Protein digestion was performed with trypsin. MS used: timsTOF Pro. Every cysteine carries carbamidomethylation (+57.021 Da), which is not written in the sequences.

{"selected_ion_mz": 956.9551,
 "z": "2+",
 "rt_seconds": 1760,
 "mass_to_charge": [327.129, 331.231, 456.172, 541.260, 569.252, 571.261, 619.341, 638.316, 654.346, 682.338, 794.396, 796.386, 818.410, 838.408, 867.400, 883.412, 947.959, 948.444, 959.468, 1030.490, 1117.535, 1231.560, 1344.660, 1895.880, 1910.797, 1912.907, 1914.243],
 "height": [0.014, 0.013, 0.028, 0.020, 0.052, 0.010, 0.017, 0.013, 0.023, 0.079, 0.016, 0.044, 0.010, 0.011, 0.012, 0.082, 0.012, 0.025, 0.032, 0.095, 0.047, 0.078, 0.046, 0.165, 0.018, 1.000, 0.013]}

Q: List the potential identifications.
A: YYEILNSPDQACQLAK [99%]

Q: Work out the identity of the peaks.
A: b2 at 327.13, y3 at 331.23, b3 at 456.17, a4 at 541.26, b4 at 569.25, a5 at 654.35, b5 at 682.34, b6 at 796.39, y7 at 818.41, b7 at 883.41, precursor-NH3 2+ at 948.44, y9 at 1030.49, y11 at 1231.56

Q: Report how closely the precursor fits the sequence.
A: -4.2 ppm, based on a calculated m/z of 956.9591.

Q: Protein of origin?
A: 14-3-3 domain-containing protein (PDIGIT_LOCUS12876, A0A9W4UN16), residues 180 to 195.